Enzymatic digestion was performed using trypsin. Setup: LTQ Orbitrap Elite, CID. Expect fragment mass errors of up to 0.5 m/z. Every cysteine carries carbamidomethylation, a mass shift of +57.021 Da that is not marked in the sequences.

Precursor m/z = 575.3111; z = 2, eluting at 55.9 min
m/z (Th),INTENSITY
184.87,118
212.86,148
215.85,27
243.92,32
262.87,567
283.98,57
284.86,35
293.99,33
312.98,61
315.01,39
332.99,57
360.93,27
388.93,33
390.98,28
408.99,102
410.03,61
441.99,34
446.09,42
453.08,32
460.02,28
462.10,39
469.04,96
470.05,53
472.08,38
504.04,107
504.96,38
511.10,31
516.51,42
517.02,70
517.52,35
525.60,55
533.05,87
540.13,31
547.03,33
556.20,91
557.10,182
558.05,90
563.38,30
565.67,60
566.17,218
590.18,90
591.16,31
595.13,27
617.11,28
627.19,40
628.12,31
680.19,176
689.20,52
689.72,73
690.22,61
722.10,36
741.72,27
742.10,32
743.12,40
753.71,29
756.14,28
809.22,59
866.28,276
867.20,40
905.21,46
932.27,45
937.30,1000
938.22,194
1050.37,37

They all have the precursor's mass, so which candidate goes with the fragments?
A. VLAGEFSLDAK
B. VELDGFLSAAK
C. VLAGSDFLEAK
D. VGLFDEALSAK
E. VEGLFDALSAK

A, sequence VLAGEFSLDAK. The b and y ion matches total 15 for A, 3 for B, 12 for C, 3 for D and 3 for E.

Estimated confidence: confident
Assigned peaks: 937.30 is y9, 866.28 is y8, 566.17 is precursor-H2O++, 938.22 is y9 isotope, 680.19 is y6, 212.86 is b2, 184.87 is a2, 469.04 is y9++, 533.05 is y5, 312.98 is a4, 809.22 is y7, 283.98 is b3, 332.99 is y3, 525.60 is y10++, 932.27 is b9, 446.09 is y4, 867.20 is y8 isotope, 315.01 is y3-H2O, 1050.37 is y10, 617.11 is b6